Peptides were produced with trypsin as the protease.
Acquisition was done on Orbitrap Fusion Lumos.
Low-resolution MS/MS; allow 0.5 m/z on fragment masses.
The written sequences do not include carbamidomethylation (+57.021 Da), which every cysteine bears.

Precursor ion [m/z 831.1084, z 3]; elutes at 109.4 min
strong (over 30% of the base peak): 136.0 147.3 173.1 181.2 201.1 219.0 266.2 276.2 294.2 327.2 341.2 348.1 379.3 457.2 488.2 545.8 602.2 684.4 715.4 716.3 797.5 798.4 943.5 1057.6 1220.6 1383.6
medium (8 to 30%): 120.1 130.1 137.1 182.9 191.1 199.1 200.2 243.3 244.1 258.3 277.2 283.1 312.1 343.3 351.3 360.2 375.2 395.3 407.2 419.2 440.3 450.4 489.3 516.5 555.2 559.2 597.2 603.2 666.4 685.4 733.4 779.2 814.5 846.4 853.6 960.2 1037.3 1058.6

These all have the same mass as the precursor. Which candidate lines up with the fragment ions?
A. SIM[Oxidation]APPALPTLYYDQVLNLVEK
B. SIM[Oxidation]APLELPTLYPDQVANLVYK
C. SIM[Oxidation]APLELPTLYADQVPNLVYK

(A)
How many b and y ions does each candidate match? 17 for A, 6 for B and 8 for C.

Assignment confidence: very strong, 99%
Peaks accounted for:
147.3,y1
276.2,y2
375.2,y3
488.2,y4
602.2,y5
715.4,y6
814.5,y7
1057.6,y9
1220.6,y10
1383.6,y11
1037.3,y18^2
201.1,b2
348.1,b3
419.2,b4
684.4,b7
797.5,b8
555.2,b11^2
130.1,y1-17
666.4,b7-18
545.8,b11-18^2
173.1,a2
136.0,immonium Y
603.2,y5 isotope
716.3,y6 isotope
1058.6,y9 isotope